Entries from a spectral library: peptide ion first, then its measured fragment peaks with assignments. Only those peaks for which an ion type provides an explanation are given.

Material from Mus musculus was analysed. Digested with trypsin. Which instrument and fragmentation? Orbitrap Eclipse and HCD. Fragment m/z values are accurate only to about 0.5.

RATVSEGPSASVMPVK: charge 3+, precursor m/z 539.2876
343.27 64 y3
458.55 85 y9++
474.42 72 y4
515.32 63 b5
644.38 54 b6 or y13++
660.40 57 y6
701.40 100 b7
731.33 68 y7
818.40 49 y8
How sure: 0.99